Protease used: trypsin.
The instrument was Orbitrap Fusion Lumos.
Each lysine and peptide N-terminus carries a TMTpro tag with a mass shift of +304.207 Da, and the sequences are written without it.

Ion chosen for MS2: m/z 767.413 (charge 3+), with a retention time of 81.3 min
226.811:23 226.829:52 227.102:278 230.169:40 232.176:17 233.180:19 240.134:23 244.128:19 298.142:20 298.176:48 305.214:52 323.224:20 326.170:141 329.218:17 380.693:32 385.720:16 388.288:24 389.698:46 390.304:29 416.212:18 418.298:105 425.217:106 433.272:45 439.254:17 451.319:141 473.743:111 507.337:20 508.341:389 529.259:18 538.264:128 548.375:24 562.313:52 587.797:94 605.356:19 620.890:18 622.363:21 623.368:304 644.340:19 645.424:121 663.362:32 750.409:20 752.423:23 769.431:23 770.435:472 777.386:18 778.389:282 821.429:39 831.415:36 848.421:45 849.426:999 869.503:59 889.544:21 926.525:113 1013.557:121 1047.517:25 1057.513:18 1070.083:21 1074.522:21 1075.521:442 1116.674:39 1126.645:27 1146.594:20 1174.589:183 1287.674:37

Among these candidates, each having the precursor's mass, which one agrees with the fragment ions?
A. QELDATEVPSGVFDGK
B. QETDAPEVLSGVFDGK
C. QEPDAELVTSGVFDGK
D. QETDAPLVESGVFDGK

B: QETDAPEVLSGVFDGK.

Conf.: 99%
Fragment matches: 227.102 internal PE, 244.128 internal SGV, 305.214 whole tag, 326.170 internal PEV, 385.720 y4^2, 433.272 b1, 439.254 internal PEVL, 451.319 y1, 508.341 y2, 562.313 b2, 605.356 y3-H2O, 623.368 y3, 663.362 b3, 752.423 y4-H2O, 770.435 y4, 778.389 b4, 821.429 a5, 831.415 b5-H2O, 849.426 b5, 869.503 y5, 926.525 y6, 1013.557 y7, 1057.513 b7-H2O, 1075.521 b7, 1126.645 y8, 1146.594 a8, 1174.589 b8, 1287.674 b9